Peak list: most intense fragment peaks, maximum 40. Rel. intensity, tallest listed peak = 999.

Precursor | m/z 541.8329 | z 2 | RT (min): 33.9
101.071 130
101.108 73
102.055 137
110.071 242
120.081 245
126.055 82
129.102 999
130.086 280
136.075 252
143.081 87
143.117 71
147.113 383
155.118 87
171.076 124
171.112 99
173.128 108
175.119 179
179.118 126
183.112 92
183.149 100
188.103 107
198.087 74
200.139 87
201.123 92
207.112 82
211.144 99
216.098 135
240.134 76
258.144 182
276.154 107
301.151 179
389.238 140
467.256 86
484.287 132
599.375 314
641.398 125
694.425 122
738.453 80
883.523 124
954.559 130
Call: KAANVPILEK
Assignment confidence: 99%
Other possibilities: none in contention
Mods: none; Elemental formula: C49H87N13O14; Monoisotopic mass: 1081.6495 Da; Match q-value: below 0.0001; Protein match: LD18904p (schlank, Q9W423); Residues: 81-90; Species: Drosophila melanogaster
Annotated peaks:
147.11: y(1)
276.15: y(2)
389.24: y(3)
599.38: y(5)
883.52: y(8)
954.56: y(9)
200.14: b(2)
484.29: b(5)
694.43: b(7)
129.10: y(1)-H2O
130.09: y(1)-NH3
258.14: y(2)-H2O
183.11: b(2)-NH3
467.26: b(5)-NH3
101.11: a(1)
102.06: Imm-E

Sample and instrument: Sample species: Drosophila melanogaster. Enzyme used for proteolysis: trypsin. Precursors were fragmented using HCD; instrument: Q Exactive.